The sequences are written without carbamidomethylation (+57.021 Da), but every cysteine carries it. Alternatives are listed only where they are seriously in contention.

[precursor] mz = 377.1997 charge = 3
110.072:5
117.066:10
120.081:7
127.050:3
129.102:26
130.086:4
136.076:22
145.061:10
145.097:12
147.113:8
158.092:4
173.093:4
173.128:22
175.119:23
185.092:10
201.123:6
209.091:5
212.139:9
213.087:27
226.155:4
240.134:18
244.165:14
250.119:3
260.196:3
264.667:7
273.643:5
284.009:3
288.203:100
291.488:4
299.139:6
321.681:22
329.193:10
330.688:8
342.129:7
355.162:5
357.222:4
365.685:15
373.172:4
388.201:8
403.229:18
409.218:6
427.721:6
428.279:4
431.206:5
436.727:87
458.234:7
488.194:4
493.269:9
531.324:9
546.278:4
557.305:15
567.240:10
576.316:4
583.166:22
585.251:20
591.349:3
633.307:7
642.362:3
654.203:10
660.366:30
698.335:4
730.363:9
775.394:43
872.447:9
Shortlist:
- GSLPDQ(deam)KDLR [very high, 99%]
Mods: deamidation on Q6 | Theoretical neutral mass: 1128.5775 Da | Mass error: -0.2 ppm | Intensity explained: 64% | Bonds covered: 8 of 9 | Source protein: F-box only protein 42 (FBXO42, Q6P3S6) | Position in protein: 487-496 | Species: Homo sapiens
Peaks accounted for:
117.07	a2
127.05	b2-H2O
145.06	b2
158.09	y1-NH3
173.13	int SL-CO
175.12	y1
185.09	int PD-CO
201.12	int SL
213.09	int PD
240.13	b3-H2O
288.20	y2
291.49	y7 3+
321.68	y5-H2O 2+
330.69	y5 2+
342.13	int PDQ(deam)
373.17	int DQ(deam)K
388.20	y6 2+
403.23	y3
427.72	y7-H2O 2+
436.73	y7 2+
493.27	y8 2+
531.32	y4
585.25	int PDQ(deam)KD
642.36	y5-H2O
660.37	y5
698.34	int PDQ(deam)KDL
775.39	y6
872.45	y7

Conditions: Sample origin: Homo sapiens. Proteins were subjected to digestion with trypsin. Ion dissociation was performed by HCD.